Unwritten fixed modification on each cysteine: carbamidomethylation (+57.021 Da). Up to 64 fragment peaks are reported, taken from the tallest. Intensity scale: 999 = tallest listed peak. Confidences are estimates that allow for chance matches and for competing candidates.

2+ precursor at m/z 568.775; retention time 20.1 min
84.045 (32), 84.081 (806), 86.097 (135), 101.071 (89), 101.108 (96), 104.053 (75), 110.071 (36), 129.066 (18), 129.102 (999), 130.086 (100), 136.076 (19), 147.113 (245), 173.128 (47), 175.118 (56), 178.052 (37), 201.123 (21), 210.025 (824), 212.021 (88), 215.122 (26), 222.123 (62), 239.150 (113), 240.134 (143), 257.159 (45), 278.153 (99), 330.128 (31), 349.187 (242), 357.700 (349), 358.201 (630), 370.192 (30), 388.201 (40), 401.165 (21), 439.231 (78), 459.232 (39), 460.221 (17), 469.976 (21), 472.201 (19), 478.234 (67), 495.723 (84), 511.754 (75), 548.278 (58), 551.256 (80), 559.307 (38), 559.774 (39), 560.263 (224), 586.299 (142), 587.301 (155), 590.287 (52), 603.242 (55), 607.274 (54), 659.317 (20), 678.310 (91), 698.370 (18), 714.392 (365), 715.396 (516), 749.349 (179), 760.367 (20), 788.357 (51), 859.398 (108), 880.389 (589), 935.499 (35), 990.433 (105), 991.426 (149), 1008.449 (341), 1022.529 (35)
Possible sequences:
- KQMAAEEAMK - 99%
Modified residues: none; Formula: C46H81N13O16S2; Calculated mass: 1135.5366 Da; From protein: Double-stranded RNA-specific adenosine deaminase (ADAR, P55265); Species: Homo sapiens; Neutral mass: 1135.535 Da; Peptide ends: one end was not made by the enzyme; Stretches of unproven order: none
Fragment assignments:
84.045 32 E-H2O immonium
84.081 806 K-NH3 immonium
86.097 135 n/a
101.071 89 Q immonium
101.108 96 a1
104.053 75 M immonium
110.071 36 n/a
129.066 18 n/a
129.102 999 y1-H2O
130.086 100 y1-NH3
136.076 19 n/a
147.113 245 y1
173.128 47 n/a
175.118 56 n/a
178.052 37 n/a
201.123 21 n/a
210.025 824 n/a
212.021 88 n/a
215.122 26 n/a
222.123 62 n/a
239.150 113 b2-H2O
240.134 143 b2-NH3
257.159 45 b2
278.153 99 y2
330.128 31 internal AEE
349.187 242 y3
357.700 349 n/a
358.201 630 n/a
370.192 30 b3-H2O
388.201 40 b3
401.165 21 internal AAEE
439.231 78 n/a
459.232 39 n/a
460.221 17 y4-H2O
469.976 21 n/a
472.201 19 n/a
478.234 67 y4
495.723 84 b9^2+
511.754 75 n/a
548.278 58 n/a
551.256 80 n/a
559.307 38 n/a
559.774 39 precursor-H2O^2+
560.263 224 precursor-NH3^2+
586.299 142 n/a
587.301 155 n/a
590.287 52 n/a
603.242 55 n/a
607.274 54 y5
659.317 20 b6
678.310 91 y6
698.370 18 n/a
714.392 365 n/a
715.396 516 n/a
749.349 179 y7
760.367 20 a7
788.357 51 b7
859.398 108 b8
880.389 589 y8
935.499 35 n/a
990.433 105 b9
991.426 149 y9-NH3
1008.449 341 y9
1022.529 35 n/a

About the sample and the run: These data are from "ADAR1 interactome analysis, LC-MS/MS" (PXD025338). Source species: Homo sapiens. The sample: strain: HEK-293T; material: cells. The protease here was trypsin. Instrument = Q Exactive; fragmentation = HCD.